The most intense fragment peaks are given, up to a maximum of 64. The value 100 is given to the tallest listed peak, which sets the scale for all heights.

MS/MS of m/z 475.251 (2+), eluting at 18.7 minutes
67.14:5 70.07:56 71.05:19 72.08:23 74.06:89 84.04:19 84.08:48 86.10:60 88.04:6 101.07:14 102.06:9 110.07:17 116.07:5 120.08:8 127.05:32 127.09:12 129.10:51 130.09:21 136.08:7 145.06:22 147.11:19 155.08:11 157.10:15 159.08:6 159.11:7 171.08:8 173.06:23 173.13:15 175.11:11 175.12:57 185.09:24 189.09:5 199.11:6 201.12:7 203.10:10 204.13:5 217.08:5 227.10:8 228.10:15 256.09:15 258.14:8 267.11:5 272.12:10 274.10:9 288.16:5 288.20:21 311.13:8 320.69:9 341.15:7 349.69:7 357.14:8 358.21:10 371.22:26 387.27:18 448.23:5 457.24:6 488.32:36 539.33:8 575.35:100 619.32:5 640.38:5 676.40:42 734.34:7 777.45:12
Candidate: GDTTSTVLR (prob. 99%)
Mods: none | Bond coverage: 7 of 8 | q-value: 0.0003 | Residues the ladder does not order: G1-D2
Assigned peaks: 175.12 [y1]; 288.20 [y2]; 387.27 [y3]; 488.32 [y4]; 575.35 [y5]; 676.40 [y6]; 777.45 [y7]; 173.06 [b2]; 274.10 [b3]; 256.09 [b3-H2O]; 357.14 [b4-H2O]; 145.06 [a2]; 288.16 [int. STV]; 72.08 [Imm-V]; 74.06 [Imm-T]; 86.10 [Imm-L/I]; 88.04 [Imm-D]

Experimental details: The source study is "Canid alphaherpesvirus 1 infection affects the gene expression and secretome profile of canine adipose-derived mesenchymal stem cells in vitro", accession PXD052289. The biological source of the sample is Canis lupus familiaris. The study asks how infection with canid alphaherpesvirus 1 changes canine adipose-derived mesenchymal stem cells. Cells from six donor dogs were left uninfected or infected, and the proteins they secreted into serum-free medium over 48 hours were profiled by label-free LC-MS/MS. Proteolysis was carried out with trypsin. Analysis was carried out on Q Exactive Plus.